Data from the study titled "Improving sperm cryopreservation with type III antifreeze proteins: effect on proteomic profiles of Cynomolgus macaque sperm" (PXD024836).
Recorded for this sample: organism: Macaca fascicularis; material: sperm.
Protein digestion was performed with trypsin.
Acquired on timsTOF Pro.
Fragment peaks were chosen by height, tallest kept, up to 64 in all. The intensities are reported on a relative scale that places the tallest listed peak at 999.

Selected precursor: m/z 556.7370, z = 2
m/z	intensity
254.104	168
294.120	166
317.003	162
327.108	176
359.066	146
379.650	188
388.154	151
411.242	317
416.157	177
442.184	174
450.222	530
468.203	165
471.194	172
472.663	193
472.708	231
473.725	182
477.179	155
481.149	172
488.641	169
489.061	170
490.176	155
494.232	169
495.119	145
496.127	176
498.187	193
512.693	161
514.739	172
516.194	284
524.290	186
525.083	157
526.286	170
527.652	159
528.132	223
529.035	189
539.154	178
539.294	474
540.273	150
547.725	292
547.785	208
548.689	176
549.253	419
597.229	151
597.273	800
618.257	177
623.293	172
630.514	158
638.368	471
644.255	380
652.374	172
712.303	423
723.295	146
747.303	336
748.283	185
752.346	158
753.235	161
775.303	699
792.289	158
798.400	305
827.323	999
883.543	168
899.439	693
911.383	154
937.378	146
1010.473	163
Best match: ERDDQMYR
Assignment confidence: high
Close rivals: none
Elemental formula: C44H69N15O17S
Theoretical neutral mass: 1111.4717 Da
Precursor error: -11.0 ppm
Explained intensity: 29%
Bonds covered: 5 of 7
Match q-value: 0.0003
Order taken from the database: E1-R2, Y7-R8
Fragment ions:
  827.323 y6
  597.273 y4
  775.303 b6
  712.303 y5
  644.255 b5
  747.303 a6
  547.725 precursor-H2O^2+
  516.194 b4
  498.187 b4-H2O
  388.154 b6^2+